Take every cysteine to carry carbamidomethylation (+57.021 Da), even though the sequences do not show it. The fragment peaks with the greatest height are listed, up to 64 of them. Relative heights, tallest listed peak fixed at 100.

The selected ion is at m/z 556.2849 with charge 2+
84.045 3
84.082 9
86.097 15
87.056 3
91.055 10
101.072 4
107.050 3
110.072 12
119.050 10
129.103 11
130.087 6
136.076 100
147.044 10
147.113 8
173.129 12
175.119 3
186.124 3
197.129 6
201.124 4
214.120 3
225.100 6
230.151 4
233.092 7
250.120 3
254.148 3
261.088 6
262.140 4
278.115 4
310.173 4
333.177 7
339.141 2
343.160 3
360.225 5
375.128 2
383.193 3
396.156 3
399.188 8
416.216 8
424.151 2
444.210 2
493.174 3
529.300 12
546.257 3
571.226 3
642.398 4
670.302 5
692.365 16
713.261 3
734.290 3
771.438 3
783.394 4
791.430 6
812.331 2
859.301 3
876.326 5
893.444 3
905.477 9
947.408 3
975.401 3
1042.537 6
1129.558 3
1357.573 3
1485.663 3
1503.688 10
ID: SLQLSDSAYK
Conf.: high, 99%
Precursor error: -0.4 ppm
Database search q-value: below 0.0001
From protein: CAP20 protein (BJF96_g4915, A0A2J8C426)
Position in protein: 43-52
Order not fixed by the main ion series: S1-L2, D6-A8
Matched peaks: Y immonium (136.08), L/I immonium (86.10), a2 (173.13), b5 (529.30), y1-H2O (129.10), K-NH3 immonium (84.08), y1 (147.11), y1-NH3 (130.09), y6 (670.30), Q immonium (101.07), y7 (783.39), b2 (201.12), y2 (310.17), y8-H2O (893.44), y7-H2O++ (383.19), Q-NH3 immonium (84.05), internal QLSD (444.21)

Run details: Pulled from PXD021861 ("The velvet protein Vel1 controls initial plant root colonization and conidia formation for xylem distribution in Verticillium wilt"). The material is from Verticillium dahliae JR2. Sample details: strain: JR2; material: mycelium; medium: potato dextrose medium; time: 72 h growth; extract: GFP-Trap affinity pull-down. The protein sample was treated with trypsin for digestion. Instrument | Q Exactive HF. Peaks come from MaxQuant's processed lists, in which most multiply charged fragments are given as 1+.